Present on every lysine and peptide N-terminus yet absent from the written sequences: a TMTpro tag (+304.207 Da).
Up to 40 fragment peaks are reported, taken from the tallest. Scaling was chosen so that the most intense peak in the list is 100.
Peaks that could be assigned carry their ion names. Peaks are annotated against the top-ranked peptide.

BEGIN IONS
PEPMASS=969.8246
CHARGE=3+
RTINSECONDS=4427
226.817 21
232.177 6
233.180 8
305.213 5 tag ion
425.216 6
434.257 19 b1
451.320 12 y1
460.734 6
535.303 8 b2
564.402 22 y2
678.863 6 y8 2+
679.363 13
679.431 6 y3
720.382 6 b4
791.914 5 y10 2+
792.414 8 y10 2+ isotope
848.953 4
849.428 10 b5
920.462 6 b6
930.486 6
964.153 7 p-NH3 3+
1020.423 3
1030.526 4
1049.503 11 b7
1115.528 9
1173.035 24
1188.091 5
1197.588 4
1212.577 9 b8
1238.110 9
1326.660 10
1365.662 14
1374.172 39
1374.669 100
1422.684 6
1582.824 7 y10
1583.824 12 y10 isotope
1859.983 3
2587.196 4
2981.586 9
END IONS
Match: ETGQEAEYLPEGYRWDDLK 0.99
Modified residues: only the fixed ones
Molecular formula: C118[13C]14H197N27[15N]4O42
Theoretical neutral mass: 2906.4583 Da
Share of listed intensity explained: 34%
Backbone bonds with an ion: 12 of 18
Observed mass: 2906.452 Da
Residues the ladder does not order: G3-Q4, P10-E11, G12-D16

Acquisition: Digestion protease: trypsin. Recorded on Orbitrap Fusion Lumos.